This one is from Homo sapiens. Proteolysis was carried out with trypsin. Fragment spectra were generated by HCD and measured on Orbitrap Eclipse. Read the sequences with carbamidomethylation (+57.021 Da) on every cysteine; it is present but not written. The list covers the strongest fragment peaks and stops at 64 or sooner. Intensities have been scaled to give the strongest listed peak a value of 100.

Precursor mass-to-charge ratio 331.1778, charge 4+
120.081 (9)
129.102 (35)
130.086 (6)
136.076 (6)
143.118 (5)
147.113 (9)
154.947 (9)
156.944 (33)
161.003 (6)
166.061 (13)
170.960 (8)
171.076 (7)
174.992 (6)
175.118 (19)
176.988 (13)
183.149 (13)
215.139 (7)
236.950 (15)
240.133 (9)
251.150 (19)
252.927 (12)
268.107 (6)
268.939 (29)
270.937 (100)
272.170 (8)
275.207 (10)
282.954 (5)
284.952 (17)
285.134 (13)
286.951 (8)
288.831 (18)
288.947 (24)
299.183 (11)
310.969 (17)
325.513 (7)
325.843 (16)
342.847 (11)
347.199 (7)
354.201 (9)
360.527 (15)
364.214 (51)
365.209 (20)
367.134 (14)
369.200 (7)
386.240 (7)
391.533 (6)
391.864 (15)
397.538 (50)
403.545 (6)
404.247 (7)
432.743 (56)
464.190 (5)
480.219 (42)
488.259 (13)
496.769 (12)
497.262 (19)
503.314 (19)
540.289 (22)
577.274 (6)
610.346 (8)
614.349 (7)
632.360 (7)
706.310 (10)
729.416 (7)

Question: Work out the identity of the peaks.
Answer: 175.118: y1, 215.139: a2, 272.170: y2, 288.831: y7³⁺, 360.527: y9³⁺, 364.214: y6²⁺, 403.545: y10³⁺, 432.743: y7²⁺, 488.259: y8-NH3²⁺, 496.769: y8²⁺, 540.289: y9²⁺, 577.274: b5-H2O

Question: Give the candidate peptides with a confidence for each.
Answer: IESQHGIERPR [firm]

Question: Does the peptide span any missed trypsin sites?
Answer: No site was missed.

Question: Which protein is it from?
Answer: Protein piccolo (PCLO, Q9Y6V0), residues 3847 to 3857.

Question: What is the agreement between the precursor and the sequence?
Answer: The expected m/z is 331.1797, making the error -5.9 ppm.